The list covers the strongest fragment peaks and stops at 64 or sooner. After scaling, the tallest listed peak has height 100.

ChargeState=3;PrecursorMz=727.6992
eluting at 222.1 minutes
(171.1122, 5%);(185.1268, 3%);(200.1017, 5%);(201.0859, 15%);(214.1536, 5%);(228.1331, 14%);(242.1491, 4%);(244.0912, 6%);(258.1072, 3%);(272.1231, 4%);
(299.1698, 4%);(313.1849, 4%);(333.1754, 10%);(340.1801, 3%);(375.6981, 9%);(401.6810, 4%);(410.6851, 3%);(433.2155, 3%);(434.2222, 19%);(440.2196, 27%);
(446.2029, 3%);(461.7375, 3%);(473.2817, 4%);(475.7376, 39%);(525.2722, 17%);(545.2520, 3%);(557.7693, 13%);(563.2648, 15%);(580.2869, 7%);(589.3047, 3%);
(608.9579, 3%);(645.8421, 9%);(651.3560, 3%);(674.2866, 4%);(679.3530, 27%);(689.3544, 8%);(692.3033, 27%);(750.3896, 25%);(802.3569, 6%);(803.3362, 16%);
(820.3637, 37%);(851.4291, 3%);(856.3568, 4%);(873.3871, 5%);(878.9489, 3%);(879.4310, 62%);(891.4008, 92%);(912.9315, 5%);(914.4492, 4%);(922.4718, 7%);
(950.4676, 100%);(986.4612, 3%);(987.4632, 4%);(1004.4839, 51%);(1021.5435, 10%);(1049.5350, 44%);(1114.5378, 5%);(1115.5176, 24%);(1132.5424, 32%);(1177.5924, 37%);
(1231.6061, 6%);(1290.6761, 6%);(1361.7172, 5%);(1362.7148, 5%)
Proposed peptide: RFEFVAEAVQLAQEETGEK
Confidence in the match: 99%
Modified residues: none
Intensity explained: 95%
Backbone bonds with an ion: 14 of 18
Peptide ends: one end was not made by the enzyme
Residues the ladder does not order: R1-E3, G17-K19
Peak labels: 333.1754 is y3+ | 434.2222 is y4+ | 563.2648 is y5+ | 692.3033 is y6+ | 820.3637 is y7+ | 410.6851 is y7++ | 891.4008 is y8+ | 446.2029 is y8++ | 1004.4839 is y9+ | 1132.5424 is y10+ | 1231.6061 is y11+ | 433.2155 is b3+ | 580.2869 is b4+ | 679.3530 is b5+ | 340.1801 is b5++ | 750.3896 is b6+ | 375.6981 is b6++ | 879.4310 is b7+ | 440.2196 is b7++ | 950.4676 is b8+ | 475.7376 is b8++ | 1049.5350 is b9+ | 525.2722 is b9++ | 1177.5924 is b10+ | 589.3047 is b10++ | 1290.6761 is b11+ | 645.8421 is b11++ | 1361.7172 is b12+ | 545.2520 is y5-H2O+ | 802.3569 is y7-H2O+ | 803.3362 is y7-NH3+ | 401.6810 is y7-H2O++ | 873.3871 is y8-H2O+ | 987.4632 is y9-NH3+ | 1114.5378 is y10-H2O+ | 1115.5176 is y10-NH3+ | 557.7693 is y10-H2O++ | 651.3560 is a5+ | 922.4718 is a8+ | 1021.5435 is a9+ | 171.1122 is int. VA | 185.1268 is int. LA | 200.1017 is int. AQ | 201.0859 is int. AE | 214.1536 is int. QL-CO | 228.1331 is int. VQ | 242.1491 is int. QL | 258.1072 is int. QE | 272.1231 is int. AEA | 299.1698 is int. AVQ | 313.1849 is int. QLA | 1362.7148 is b12+ iso1

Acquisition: Digested with trypsin. The measurements used Q Exactive as the mass spectrometer and HCD for fragmentation.